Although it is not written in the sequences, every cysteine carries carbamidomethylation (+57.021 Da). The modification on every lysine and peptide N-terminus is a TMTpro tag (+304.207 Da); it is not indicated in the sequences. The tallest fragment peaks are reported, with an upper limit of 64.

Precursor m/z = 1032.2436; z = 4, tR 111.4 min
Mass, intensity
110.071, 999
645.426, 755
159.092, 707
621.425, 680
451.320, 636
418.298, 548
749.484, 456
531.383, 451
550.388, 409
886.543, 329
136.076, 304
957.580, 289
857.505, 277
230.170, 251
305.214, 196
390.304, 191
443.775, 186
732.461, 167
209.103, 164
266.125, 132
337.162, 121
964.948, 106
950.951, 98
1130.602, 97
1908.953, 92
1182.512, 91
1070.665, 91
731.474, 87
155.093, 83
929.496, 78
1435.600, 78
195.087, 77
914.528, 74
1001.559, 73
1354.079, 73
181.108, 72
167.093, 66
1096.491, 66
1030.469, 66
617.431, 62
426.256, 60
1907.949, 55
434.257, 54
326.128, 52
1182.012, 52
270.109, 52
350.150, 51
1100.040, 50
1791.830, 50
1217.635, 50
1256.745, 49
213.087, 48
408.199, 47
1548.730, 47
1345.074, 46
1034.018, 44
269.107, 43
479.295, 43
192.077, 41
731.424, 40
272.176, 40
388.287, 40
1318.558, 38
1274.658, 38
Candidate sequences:
1. LINPDGSESGCGGWGHMMGDEGSAYWIAHQAVK (confidence 99%)
Mods: only the fixed ones
Elemental formula: C167[13C]14H271N45[15N]4O55S3
Monoisotopic mass: 4124.9428 Da
Backbone bonds with an ion: 24 of 32
From protein: N-acetyl-D-glucosamine kinase (NAGK, Q9UJ70)
Species: Homo sapiens
Precursor neutral mass: 4124.945 Da
Residues whose order the peaks leave open: P4-D5, C11-G13, W14-G15, M18-D20, E21-S23
Marked peaks:
imm H: 110.07
imm Y: 136.08
imm W: 159.09
int(GH-CO): 167.09
int(AH-CO): 181.11
int(GH): 195.09
int(AH): 209.10
int(PD): 213.09
int(HQ): 266.13
int(HM): 269.11
int(PDG): 270.11
cleaved tag: 305.21
int(GHM): 326.13
int(AHQ): 337.16
int(YW): 350.15
a1: 390.30
int(AHQA): 408.20
b1: 418.30
y5 2+: 443.78
y1: 451.32
y6 2+: 479.30
b2: 531.38
y2: 550.39
a3: 617.43
y3: 621.43
b3: 645.43
y4-H2O: 731.47
y4-NH3: 732.46
y4: 749.48
b5: 857.51
y5: 886.54
b6: 914.53
y6: 957.58
b16 2+: 964.95
b7: 1001.56
b17 2+: 1030.47
y16 2+: 1034.02
y7: 1070.67
b8: 1130.60
b20 2+: 1182.01
b20 2+ iso1: 1182.51
b9: 1217.64
y8: 1256.75
b10: 1274.66
b23 2+: 1318.56
b24-H2O 2+: 1345.07
b24 2+: 1354.08
b25 2+: 1435.60
b13: 1548.73
b15: 1791.83

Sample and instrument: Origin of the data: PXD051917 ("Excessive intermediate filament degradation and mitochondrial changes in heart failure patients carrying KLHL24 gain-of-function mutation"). The material is from Homo sapiens. Digestion: trypsin. Acquisition details: instrument Orbitrap Exploris 480, fragmentation HCD.